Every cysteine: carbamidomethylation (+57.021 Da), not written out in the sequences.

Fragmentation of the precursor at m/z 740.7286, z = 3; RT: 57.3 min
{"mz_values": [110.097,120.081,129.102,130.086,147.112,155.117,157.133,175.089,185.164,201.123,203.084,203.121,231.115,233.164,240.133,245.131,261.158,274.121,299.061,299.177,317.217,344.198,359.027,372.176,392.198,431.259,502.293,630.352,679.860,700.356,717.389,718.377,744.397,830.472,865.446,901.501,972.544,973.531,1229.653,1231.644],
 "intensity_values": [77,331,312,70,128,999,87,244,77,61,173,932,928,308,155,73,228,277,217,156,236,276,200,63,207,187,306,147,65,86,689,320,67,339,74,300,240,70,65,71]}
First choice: VMLFLEEKEQAALSQANGIK selected as M+1 (prob. 0.90)
Elemental formula: C98H163N25O31S
Calculated mass: 2218.1668 Da
Cleavages seen: 12 of 19
Observed mass: 2219.164 Da (M+1 peak)
Stretches of unproven order: V1-M2, F4-K8, E9-Q10, G18-I19
Annotated peaks: 120.081 [imm F] | 129.102 [y(1)-18] | 130.086 [y(1)-17] | 147.112 [y(1)] | 201.123 [internal-LS] | 203.121 [a(2)] | 231.115 [b(2)] | 233.164 [internal-LF-28] | 245.131 [internal-ML] | 261.158 [internal-LF] | 317.217 [y(3)] | 344.198 [b(3)] | 372.176 [internal-LEE] | 392.198 [internal-MLF] | 431.259 [y(4)] | 502.293 [y(5)] | 630.352 [y(6)] | 700.356 [y(7)-17] | 717.389 [y(7)] | 830.472 [y(8)] | 901.501 [y(9)] | 972.544 [y(10)] | 1229.653 [y(12)]

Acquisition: The sample was prepared from Homo sapiens. Fragmentation was carried out by HCD.